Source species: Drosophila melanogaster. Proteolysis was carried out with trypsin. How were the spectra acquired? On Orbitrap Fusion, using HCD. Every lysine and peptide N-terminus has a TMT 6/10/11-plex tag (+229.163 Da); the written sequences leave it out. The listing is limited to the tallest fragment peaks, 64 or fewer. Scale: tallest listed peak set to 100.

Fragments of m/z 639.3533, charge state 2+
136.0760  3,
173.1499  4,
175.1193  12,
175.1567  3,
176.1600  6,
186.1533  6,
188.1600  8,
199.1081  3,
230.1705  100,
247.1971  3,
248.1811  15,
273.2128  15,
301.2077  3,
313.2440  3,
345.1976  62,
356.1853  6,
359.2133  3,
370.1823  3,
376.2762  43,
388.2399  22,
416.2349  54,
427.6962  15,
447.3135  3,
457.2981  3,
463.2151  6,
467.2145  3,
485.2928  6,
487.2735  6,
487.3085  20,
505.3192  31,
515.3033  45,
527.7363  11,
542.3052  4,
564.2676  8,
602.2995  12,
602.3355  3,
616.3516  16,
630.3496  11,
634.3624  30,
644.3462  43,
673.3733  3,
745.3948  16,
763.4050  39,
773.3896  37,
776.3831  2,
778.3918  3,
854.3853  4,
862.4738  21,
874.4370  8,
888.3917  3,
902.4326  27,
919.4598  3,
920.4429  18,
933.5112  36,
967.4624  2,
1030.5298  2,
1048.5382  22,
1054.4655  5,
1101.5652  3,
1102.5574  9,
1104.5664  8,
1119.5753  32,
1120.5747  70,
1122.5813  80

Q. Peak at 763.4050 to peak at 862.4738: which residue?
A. With a residue mass of 99.0684, valine (V) matches the gap of 99.0688.

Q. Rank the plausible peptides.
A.
  DAVEEEK (confident)

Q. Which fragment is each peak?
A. intact tag = 230.17 | b1 = 345.20 | y1 = 376.28 | a2 = 388.24 | b2 = 416.23 | a3 = 487.31 | y2 = 505.32 | b3 = 515.30 | y3-H2O = 616.35 | parent-H2O^2+ = 630.35 | y3 = 634.36 | b4 = 644.35 | y4-H2O = 745.39 | y4 = 763.41 | b5 = 773.39 | y5 = 862.47 | a6 = 874.44 | b6 = 902.43 | y6 = 933.51

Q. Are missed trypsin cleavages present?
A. No.

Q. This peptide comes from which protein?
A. Acinus, isoform A (Acn, Q9VJ12), residues 119 to 125.

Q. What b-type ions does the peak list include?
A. b1, b2, b3, b4, b5 and b6.